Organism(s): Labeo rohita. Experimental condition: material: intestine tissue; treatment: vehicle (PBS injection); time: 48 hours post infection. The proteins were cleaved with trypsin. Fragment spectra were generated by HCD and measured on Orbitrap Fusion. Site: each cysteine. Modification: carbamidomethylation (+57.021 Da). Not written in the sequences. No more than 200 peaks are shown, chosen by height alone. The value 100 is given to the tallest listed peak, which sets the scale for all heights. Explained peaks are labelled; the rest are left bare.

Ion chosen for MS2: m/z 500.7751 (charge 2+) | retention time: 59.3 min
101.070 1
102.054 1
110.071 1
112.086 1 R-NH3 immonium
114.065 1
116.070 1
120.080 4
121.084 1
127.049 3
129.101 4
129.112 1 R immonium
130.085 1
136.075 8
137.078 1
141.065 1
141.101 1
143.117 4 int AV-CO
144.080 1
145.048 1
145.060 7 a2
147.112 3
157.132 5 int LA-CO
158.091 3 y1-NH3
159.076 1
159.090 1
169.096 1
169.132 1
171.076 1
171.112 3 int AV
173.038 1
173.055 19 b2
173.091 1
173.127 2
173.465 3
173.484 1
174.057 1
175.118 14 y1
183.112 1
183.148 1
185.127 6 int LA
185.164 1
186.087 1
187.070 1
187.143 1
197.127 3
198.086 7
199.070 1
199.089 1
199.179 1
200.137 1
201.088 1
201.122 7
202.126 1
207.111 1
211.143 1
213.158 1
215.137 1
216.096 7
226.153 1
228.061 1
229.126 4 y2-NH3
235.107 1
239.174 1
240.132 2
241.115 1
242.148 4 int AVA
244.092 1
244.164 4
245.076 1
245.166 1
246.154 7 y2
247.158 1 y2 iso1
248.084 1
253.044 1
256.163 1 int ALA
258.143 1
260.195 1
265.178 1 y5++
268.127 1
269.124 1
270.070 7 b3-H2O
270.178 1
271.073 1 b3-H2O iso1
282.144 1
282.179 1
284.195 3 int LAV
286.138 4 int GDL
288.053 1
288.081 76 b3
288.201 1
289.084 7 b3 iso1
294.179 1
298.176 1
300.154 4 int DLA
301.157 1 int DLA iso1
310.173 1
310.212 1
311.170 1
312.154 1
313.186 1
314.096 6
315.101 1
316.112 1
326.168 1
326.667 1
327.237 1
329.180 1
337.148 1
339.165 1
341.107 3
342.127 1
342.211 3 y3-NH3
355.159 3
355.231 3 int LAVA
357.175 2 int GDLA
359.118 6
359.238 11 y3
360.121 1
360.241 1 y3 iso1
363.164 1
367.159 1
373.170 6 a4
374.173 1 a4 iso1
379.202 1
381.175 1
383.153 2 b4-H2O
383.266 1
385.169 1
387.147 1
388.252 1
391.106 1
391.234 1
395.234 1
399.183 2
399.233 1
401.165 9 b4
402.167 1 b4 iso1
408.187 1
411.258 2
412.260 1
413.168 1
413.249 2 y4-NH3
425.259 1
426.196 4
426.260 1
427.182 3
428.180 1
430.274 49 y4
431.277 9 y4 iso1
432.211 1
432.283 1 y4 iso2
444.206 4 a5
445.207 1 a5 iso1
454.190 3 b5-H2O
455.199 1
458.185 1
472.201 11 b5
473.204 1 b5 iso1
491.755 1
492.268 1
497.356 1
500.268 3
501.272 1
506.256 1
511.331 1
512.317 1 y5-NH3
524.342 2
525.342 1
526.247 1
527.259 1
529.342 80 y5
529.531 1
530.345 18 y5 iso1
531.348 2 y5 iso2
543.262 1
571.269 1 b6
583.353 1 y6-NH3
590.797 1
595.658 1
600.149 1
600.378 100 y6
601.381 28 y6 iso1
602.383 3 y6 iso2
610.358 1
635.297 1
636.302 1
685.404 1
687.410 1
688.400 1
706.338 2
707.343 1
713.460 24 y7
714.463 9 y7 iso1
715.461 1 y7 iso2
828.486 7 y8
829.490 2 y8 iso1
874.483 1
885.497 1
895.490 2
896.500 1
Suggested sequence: DGDLAVALAR
Confidence: almost certain, 99%
Mods: none
Elemental formula: C42H73N13O15
Error: +0.7 ppm
Explained intensity: 75%
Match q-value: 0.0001
Measured neutral mass: 999.536 Da
Order taken from the database: D1-G2